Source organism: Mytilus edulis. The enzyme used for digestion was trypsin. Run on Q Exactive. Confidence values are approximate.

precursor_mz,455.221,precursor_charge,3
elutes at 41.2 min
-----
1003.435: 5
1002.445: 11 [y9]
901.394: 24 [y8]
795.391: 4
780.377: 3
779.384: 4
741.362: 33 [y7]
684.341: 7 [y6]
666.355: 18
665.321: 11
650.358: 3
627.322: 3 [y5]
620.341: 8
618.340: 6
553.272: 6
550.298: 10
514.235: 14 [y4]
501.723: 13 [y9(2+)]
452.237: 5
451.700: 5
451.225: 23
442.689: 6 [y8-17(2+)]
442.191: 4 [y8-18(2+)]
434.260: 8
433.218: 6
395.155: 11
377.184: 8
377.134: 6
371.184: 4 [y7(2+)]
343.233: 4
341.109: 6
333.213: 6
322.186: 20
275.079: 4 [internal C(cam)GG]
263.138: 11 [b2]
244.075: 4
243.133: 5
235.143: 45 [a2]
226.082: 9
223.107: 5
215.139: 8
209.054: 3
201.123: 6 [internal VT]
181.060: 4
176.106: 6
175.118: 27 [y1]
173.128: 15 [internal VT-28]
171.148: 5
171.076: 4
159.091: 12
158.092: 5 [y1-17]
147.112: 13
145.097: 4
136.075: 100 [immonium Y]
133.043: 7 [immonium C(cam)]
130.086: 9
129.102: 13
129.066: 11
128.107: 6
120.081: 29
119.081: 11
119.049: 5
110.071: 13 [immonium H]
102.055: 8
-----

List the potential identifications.
YVVTC(cam)GGLHSDR
Assignment confidence: 99%

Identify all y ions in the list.
y1, y4, y5, y6, y7, y8 and y9.